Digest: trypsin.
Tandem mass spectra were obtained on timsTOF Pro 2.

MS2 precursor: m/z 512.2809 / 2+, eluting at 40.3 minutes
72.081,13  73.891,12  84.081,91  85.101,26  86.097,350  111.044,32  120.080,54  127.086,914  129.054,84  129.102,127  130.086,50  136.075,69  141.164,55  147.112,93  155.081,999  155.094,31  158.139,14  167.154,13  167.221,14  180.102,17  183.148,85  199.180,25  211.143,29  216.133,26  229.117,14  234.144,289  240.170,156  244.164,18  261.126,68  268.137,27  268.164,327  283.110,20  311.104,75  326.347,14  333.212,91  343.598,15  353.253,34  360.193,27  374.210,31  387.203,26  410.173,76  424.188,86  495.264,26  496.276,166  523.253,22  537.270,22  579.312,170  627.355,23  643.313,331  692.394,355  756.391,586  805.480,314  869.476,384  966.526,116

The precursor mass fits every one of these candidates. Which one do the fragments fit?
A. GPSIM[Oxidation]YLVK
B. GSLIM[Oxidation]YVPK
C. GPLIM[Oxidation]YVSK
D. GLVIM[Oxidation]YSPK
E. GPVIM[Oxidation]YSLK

Option: C; peptide: GPLIM[Oxidation]YVSK.

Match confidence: 0.99
Fragment annotation:
m/z 147.112: y1
m/z 234.144: y2
m/z 333.212: y3
m/z 496.276: y4
m/z 643.313: y5
m/z 756.391: y6
m/z 869.476: y7
m/z 966.526: y8
m/z 155.081: b2
m/z 268.164: b3
m/z 129.102: y1-H2O
m/z 130.086: y1-NH3
m/z 216.133: y2-H2O
m/z 579.312: y5-CH4SO
m/z 692.394: y6-CH4SO
m/z 805.480: y7-CH4SO
m/z 127.086: a2
m/z 240.170: a3
m/z 183.148: internal-PL-CO
m/z 211.143: internal-PL
m/z 261.126: internal-IM[Oxidation]
m/z 283.110: internal-M[Oxidation]Y-CO
m/z 311.104: internal-M[Oxidation]Y
m/z 374.210: internal-LIM[Oxidation]
m/z 410.173: internal-M[Oxidation]YV
m/z 424.188: internal-IM[Oxidation]Y
m/z 523.253: internal-IM[Oxidation]YV
m/z 537.270: internal-LIM[Oxidation]Y
m/z 72.081: immonium V
m/z 84.081: immonium K-NH3
m/z 86.097: immonium L/I
m/z 136.075: immonium Y